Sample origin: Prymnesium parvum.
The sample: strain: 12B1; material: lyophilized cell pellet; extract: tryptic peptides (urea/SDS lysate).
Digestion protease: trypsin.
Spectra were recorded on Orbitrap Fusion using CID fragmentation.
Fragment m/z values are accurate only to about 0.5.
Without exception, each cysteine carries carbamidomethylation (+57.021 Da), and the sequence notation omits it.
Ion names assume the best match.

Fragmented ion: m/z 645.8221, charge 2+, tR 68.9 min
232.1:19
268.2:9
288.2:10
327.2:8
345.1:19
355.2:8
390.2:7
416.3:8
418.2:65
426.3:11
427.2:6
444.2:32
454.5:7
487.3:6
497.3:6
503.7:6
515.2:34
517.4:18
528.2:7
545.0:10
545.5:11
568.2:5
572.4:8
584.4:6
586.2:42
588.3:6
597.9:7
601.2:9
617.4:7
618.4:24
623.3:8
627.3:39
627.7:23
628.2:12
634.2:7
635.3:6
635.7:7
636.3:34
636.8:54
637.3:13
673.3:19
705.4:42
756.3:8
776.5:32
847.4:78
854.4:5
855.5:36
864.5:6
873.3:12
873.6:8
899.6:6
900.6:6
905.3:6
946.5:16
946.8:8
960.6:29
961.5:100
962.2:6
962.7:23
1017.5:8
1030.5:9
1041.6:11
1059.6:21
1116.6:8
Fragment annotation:
232.1 → y2 +GR
418.2 → y3 +W
517.4 → y4 +V
618.4 → y5 +T
705.4 → y6 +S
776.5 → y7 +A
847.4 → y8 +A
946.5 → y9 +V
1017.5 → y10 +A
545.0 → y11^2 +A
345.1 → b4
444.2 → b5 +V
515.2 → b6 +A
586.2 → b7 +A
673.3 → b8 +S
873.3 → b10 +TV
1059.6 → b11 +W
1116.6 → b12 +G
327.2 → b4-H2O
426.3 → b5-H2O
497.3 → b6-H2O
568.2 → b7-H2O
756.3 → b9-H2O
855.5 → b10-H2O
416.3 → a5
487.3 → a6
636.8 → p-H2O^2
Suggested sequence: SDAAVAASTVWGR (99%)
Modified residues: none
Elemental formula: C55H87N17O19
Precursor error: -5.2 ppm
Bonds covered: 11 of 12
Protein: Uncharacterized protein (AB1Y20_018170, A0AB34JN93)
Species: Prymnesium parvum
Measured neutral mass: 1289.630 Da